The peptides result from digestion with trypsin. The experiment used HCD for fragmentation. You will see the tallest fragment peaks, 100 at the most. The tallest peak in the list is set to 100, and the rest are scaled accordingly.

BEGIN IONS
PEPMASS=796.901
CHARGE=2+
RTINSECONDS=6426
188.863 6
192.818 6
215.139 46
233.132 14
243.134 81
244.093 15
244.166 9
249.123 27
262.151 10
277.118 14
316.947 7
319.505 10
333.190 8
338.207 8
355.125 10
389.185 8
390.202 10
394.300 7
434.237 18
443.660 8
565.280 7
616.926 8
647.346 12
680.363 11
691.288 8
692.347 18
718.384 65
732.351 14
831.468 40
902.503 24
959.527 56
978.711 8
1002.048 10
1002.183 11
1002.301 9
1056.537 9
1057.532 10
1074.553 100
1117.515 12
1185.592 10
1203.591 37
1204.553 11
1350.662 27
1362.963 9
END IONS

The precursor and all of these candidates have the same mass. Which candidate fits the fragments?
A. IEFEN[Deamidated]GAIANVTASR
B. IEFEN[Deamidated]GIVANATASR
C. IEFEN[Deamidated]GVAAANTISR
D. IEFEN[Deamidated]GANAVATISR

Which one? A, IEFEN[Deamidated]GAIANVTASR.

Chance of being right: 99%
Annotation: 215.139 a2 | 243.134 b2 | 244.093 int(N[Deamidated]GA) | 249.123 int(EF-CO) | 262.151 y2 | 277.118 int(EF) | 333.190 y3 | 390.202 b3 | 434.237 y4 | 647.346 y6 | 691.288 b6 | 718.384 y7 | 831.468 y8 | 902.503 y9 | 959.527 y10 | 1056.537 y11-H2O | 1057.532 y11-NH3 | 1074.553 y11 | 1185.592 y12-H2O | 1203.591 y12 | 1350.662 y13